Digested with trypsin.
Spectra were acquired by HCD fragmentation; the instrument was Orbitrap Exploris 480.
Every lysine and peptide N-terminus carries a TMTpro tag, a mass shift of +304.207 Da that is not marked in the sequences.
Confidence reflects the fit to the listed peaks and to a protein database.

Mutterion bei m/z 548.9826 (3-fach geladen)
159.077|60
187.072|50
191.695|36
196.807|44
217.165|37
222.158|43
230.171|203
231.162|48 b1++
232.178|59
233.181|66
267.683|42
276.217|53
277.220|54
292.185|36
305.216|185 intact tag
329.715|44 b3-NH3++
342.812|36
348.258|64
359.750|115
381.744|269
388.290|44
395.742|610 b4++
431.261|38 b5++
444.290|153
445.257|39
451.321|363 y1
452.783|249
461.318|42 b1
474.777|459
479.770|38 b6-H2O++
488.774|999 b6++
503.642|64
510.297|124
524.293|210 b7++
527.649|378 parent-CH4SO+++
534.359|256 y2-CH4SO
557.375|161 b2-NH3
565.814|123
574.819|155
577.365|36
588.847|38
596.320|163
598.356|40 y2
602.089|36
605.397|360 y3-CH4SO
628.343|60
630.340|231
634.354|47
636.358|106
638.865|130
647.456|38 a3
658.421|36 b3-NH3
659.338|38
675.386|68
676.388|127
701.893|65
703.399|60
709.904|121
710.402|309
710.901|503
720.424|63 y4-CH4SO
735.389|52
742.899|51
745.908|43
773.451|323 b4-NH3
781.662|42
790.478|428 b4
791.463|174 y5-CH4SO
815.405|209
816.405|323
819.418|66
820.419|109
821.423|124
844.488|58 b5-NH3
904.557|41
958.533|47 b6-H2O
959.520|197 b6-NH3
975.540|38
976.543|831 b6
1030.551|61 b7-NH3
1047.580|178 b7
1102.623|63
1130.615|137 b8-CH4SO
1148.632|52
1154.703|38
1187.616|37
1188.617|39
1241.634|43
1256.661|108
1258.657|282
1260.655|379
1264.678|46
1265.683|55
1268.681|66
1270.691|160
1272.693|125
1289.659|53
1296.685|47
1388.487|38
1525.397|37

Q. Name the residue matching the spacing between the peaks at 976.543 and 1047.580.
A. The two peaks differ by 71.037; this matches alanine (A), residue mass 71.037.

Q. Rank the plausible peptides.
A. RLTDADAM(ox)K (secure, 99%)

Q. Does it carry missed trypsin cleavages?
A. The enzyme failed to cut after R1, giving a count of 1.

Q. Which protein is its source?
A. ATP synthase F(1) complex subunit alpha, mitochondrial (Atp5f1a, Q03265), residues 262 to 270.

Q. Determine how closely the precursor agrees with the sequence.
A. Error in ppm: +5.9 (calculated m/z 548.9793).

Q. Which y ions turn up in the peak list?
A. y1 and y2.